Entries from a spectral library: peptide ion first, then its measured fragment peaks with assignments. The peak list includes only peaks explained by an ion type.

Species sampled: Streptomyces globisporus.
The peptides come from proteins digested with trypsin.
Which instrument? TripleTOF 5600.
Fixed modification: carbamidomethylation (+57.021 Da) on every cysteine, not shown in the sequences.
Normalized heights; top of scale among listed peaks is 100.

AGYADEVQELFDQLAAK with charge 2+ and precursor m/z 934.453
86.098 = 24.5 "imm(L/I)"
120.080 = 19.1 "imm(F)"
136.076 = 100.0 "imm(Y)"
218.147 = 14.4 "y2"
245.077 = 9.5 "DE internal"
258.108 = 11.6 "QE internal"
289.182 = 9.2 "y3"
292.128 = 40.1 "b3"
316.115 = 9.1 "ADE internal"
350.132 = 12.3 "YAD internal"
530.329 = 11.5 "y5"
645.358 = 11.6 "y6"
792.423 = 19.5 "y7"
905.513 = 10.2 "y8"
1034.536 = 9.8 "y9"
1144.600 = 10.2 "y10-18"
1162.596 = 21.1 "y10"
1261.694 = 9.3 "y11"
1390.706 = 9.6 "y12"
Chance of being right: 99%